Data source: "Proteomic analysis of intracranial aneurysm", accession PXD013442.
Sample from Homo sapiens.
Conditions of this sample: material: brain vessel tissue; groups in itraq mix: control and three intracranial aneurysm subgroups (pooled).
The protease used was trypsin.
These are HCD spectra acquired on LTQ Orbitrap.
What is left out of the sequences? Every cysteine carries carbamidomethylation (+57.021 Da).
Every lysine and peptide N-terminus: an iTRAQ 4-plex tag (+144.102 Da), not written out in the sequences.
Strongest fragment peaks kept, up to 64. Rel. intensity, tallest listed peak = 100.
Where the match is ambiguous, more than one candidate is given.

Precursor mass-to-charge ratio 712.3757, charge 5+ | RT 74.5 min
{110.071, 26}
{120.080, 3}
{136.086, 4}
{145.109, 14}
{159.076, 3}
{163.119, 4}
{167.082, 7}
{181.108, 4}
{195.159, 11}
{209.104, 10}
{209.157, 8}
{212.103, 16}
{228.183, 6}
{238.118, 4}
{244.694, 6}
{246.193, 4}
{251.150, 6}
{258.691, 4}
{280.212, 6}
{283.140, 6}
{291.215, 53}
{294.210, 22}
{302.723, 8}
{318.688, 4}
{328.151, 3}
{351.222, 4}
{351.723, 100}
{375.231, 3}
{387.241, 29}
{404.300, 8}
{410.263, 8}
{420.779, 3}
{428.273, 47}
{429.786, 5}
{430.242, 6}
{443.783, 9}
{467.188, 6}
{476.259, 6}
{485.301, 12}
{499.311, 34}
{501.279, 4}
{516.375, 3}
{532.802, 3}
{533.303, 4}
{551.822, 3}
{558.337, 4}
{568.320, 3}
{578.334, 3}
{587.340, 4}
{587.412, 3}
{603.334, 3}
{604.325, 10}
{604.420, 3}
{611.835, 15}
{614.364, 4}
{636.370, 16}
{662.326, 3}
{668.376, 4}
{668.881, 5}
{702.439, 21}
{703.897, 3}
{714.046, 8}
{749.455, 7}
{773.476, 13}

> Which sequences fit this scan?
KVADALTN(deam)AVAHVDDMPNALSALSDLHAHK
Confidence in the match: 90%

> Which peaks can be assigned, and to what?
291.215	y1
428.273	y2
499.311	y3
636.370	y4
318.688	y4^2
749.455	y5
375.231	y5^2
476.259	y7^2
532.802	y8^2
568.320	y9^2
611.835	y10^2
668.376	y11^2
703.897	y12^2
209.157	b1^2
516.375	b2
258.691	b2^2
587.412	b3
294.210	b3^2
702.439	b4
351.723	b4^2
773.476	b5
387.241	b5^2
443.783	b6^2
551.822	b8^2
587.340	b9^2
410.263	y2-H2O
485.301	b7-H2O^2
578.334	b9-H2O^2
159.076	internal SA
181.108	internal AH-CO
209.104	internal AH
212.103	internal PN
251.150	internal LH
283.140	internal PNA
467.188	internal HVDD
110.071	imm. H
145.109	cleaved tag
533.303	y8^2+i
668.881	y11^2+i

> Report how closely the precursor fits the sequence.
Calc. m/z 712.3807, error -7.1 ppm.

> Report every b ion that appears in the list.
b1, b2, b3, b4, b5, b6, b8 and b9.

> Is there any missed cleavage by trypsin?
Cleavage did not occur after K1; the total is 1.